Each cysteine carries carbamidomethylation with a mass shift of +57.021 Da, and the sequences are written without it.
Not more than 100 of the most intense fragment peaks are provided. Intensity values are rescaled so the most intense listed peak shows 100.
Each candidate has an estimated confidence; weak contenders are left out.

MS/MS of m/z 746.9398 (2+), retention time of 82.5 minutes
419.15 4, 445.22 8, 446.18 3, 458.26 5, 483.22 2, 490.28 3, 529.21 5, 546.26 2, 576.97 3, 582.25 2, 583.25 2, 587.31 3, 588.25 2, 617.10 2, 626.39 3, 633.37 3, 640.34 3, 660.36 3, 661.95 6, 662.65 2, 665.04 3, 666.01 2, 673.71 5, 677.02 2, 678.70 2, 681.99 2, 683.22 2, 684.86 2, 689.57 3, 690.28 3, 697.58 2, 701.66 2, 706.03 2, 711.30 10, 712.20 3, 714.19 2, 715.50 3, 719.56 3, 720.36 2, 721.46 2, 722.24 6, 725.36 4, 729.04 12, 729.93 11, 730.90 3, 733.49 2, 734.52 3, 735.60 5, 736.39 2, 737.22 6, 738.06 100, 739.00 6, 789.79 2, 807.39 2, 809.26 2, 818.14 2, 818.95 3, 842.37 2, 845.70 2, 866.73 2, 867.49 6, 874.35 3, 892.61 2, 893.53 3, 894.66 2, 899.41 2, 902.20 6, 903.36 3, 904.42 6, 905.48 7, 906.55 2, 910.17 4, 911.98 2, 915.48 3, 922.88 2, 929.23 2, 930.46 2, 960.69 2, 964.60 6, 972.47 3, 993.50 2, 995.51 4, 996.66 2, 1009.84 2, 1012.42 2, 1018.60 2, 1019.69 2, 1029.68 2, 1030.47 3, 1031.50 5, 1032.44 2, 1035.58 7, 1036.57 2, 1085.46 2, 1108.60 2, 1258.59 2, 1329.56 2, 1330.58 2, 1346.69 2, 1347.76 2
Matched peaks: 458.26 y4, 529.21 y5, 583.25 y6-NH3, 626.39 b6, 738.06 p-H2O++, 867.49 y9, 893.53 b9, 894.66 b9 isotope, 964.60 b10, 995.51 y10, 996.66 y10 isotope, 1018.60 b11-NH3, 1019.69 b11-NH3 isotope, 1035.58 b11, 1036.57 b11 isotope, 1346.69 b14, 1347.76 b14 isotope
Possible sequences:
- SLLALQGPLAAPTLQ - 0.99
PTMs: none
Monoisotopic mass: 1491.8661 Da
Precursor error: -0.7 ppm
Intensity explained: 37%
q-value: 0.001
Observed mass: 1491.865 Da
Peptide ends: one end was not made by the enzyme
Order not fixed by the main ion series: S1-L5, G7-L9, P12-L14

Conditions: Digestion: trypsin. The spectra were recorded with CID fragmentation. The fragment scans are low resolution (about ±0.5 m/z).